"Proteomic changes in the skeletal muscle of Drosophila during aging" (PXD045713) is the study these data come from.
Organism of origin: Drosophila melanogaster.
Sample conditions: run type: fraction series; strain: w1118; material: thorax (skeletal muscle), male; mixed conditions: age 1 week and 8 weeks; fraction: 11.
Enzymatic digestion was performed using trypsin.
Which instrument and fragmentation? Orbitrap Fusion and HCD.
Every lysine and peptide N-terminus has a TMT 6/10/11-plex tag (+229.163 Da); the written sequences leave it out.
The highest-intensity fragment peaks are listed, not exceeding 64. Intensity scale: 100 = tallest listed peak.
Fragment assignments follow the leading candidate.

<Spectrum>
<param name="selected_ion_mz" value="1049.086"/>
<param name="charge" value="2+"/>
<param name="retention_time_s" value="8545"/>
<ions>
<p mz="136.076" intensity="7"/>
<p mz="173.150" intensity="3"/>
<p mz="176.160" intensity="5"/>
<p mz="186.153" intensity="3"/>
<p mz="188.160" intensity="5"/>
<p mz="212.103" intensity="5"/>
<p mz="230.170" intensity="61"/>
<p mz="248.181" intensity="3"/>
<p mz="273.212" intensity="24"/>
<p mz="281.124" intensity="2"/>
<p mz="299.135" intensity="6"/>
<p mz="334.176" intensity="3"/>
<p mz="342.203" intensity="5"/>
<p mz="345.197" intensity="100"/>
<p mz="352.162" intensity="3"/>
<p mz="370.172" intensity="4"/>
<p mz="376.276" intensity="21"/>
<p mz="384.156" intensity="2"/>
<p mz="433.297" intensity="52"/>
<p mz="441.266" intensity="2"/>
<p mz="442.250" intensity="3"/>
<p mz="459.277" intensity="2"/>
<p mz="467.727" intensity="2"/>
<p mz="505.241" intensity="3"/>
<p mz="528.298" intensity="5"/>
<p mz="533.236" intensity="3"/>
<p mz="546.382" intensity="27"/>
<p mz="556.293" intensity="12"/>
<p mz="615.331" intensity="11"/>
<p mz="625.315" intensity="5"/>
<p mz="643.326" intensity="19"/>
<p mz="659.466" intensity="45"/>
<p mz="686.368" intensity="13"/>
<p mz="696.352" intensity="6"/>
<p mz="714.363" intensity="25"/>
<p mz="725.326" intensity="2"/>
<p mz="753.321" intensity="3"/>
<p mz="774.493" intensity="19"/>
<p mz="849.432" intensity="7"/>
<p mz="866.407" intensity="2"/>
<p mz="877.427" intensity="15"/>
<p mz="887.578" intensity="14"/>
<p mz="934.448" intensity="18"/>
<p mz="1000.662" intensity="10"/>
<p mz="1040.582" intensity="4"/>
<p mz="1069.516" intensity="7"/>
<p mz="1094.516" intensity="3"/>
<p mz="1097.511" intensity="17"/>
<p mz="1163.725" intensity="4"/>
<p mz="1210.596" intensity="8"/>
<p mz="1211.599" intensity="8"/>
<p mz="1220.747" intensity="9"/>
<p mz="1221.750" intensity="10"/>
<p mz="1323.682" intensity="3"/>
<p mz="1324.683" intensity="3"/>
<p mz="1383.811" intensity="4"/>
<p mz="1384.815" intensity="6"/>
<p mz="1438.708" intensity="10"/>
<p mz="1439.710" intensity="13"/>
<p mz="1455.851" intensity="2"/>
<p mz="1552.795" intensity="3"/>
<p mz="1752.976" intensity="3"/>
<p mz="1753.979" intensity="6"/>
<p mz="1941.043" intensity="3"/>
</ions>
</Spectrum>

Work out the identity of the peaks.
Y immonium (136.076) | internal PN (212.103) | tag ion (230.170) | internal PNS-H2O (281.124) | internal PNS (299.135) | internal GYL (334.176) | internal LLD (342.203) | b1 (345.197) | internal PNSA (370.172) | y1 (376.276) | internal YGY (384.156) | y2 (433.297) | b2 (442.250) | a3 (528.298) | internal PNSAY (533.236) | y3 (546.382) | b3 (556.293) | a4 (615.331) | b4-H2O (625.315) | b4 (643.326) | y4 (659.466) | a5 (686.368) | b5-H2O (696.352) | b5 (714.363) | y5 (774.493) | a6 (849.432) | b6 (877.427) | y6 (887.578) | b7 (934.448) | y7 (1000.662) | p-NH3++ (1040.582) | a8 (1069.516) | b8 (1097.511) | y8 (1163.725) | b9 (1210.596) | b9 13C (1211.599) | y9 (1220.747) | y9 13C (1221.750) | b10 (1323.682) | b10 13C (1324.683) | y10 (1383.811) | y10 13C (1384.815) | b11 (1438.708) | b11 13C (1439.710) | y14 (1752.976)

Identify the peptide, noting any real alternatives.
DPNSAYGYLLDLLGK
Est. probability: 0.99
Alternatives: none

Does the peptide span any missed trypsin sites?
There are none.

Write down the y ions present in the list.
y1, y2, y3, y4, y5, y6, y7, y8, y9, y10 and y14.